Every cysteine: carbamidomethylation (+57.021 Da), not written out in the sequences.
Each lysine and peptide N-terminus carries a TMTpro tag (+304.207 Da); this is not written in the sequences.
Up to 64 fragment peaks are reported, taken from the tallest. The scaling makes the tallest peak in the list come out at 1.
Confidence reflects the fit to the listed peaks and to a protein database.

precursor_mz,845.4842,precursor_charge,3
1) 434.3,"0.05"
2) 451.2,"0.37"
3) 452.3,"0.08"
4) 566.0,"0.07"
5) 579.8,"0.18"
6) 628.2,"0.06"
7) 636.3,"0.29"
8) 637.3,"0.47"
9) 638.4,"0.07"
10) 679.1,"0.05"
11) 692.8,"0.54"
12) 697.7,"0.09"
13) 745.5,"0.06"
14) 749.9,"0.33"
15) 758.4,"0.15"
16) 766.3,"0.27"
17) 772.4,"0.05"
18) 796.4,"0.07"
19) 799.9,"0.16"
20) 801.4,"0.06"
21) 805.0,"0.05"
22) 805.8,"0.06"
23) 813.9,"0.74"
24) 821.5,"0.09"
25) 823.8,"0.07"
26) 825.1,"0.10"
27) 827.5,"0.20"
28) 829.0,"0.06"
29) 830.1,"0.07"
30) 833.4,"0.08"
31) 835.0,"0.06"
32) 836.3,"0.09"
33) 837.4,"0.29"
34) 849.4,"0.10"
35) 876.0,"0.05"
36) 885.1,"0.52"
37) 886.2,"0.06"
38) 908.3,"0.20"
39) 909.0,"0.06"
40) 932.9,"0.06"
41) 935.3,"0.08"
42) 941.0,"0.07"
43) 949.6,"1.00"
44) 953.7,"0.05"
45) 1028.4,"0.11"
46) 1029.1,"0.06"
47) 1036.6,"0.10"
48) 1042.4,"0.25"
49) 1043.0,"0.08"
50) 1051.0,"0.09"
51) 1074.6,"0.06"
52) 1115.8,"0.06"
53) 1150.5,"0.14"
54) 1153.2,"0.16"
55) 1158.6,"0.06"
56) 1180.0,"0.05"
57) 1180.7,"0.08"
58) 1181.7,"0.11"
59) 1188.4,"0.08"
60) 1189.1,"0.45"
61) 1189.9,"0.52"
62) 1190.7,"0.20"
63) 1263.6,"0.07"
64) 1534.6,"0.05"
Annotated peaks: 451.2 is y1 | 637.3 is y2 | 766.3 is y3 | 837.4 is y4 | 908.3 is y5 | 1150.5 is y7 | 1263.6 is y8 | 835.0 is y11++ | 1051.0 is y12++ | 1158.6 is b4 | 579.8 is b4++ | 636.3 is b5++ | 692.8 is b6++ | 749.9 is b7++ | 813.9 is b8++ | 885.1 is b10++ | 949.6 is b11++ | 805.0 is b8-H2O++ | 876.0 is b10-H2O++ | 849.4 is b9++ or b2-NH3 | 452.3 is y1 13C | 638.4 is y2 13C
Putative IDs:
1. EKEYLLNQAAEWK - 99%
Mods: only the fixed ones; Formula: C98[13C]21H187N21[15N]6O32; Theoretical neutral mass: 2533.4362 Da; Share of listed intensity explained: 57%; Bond coverage: 11 of 12; Organism: Homo sapiens; Observed mass: 2533.431 Da; Residues whose order the peaks leave open: E3-Y4

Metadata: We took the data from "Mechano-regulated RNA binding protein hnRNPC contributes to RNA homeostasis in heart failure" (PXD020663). Species sampled: Homo sapiens. The study asks how extracellular matrix remodelling in heart failure changes the RNA-binding protein hnRNPC, its localisation to the sarcomeric Z-disk, and alternative splicing. The proteomics part uses hnRNPC immunoprecipitation and TMT-labelled quantitative proteomics. The digest was prepared with trypsin. Measured on Orbitrap Fusion Lumos (CID). The fragment scans are low resolution (about ±0.5 m/z).